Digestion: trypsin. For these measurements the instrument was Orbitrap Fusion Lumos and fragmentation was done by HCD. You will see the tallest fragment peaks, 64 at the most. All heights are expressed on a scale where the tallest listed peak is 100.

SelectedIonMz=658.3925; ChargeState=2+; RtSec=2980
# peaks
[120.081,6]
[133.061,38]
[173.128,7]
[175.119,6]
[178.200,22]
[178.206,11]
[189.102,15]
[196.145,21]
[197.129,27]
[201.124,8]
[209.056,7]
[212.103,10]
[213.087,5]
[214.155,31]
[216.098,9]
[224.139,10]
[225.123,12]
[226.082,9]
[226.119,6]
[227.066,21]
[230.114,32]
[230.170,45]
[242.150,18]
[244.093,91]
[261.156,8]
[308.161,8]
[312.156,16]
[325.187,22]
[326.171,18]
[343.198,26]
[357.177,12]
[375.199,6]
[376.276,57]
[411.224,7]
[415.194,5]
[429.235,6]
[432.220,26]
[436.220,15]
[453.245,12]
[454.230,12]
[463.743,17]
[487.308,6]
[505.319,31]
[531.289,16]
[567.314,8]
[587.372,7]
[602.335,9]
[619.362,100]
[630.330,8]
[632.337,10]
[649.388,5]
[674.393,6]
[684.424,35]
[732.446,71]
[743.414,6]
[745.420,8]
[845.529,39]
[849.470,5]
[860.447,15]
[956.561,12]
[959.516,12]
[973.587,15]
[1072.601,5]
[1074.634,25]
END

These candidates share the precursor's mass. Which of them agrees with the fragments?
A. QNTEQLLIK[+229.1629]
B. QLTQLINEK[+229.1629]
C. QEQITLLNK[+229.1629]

(B)
b and y ion matches: 1 for A, 9 for B and 1 for C.

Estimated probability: 99%
Fragment ions: 619.362: y3; 244.093: int(NE); 732.446: y4; 376.276: y1; 230.170: cleaved tag; 845.529: y5; 230.114: int(TQ); 505.319: y2; 214.155: a2; 343.198: b3; 1074.634: y7; 325.187: b3-H2O; 242.150: b2; 326.171: b3-NH3; 973.587: y6; 357.177: int(INE); 225.123: b2-NH3; 453.245: b4-H2O; 956.561: y6-NH3; 454.230: b4-NH3; 212.103: int(TQ-H2O); 224.139: b2-H2O; 226.082: int(NE-H2O); 216.098: int(NE-CO); 602.335: y3-NH3; 567.314: b5-NH3; 487.308: y2-H2O; 649.388: prec-H2O^2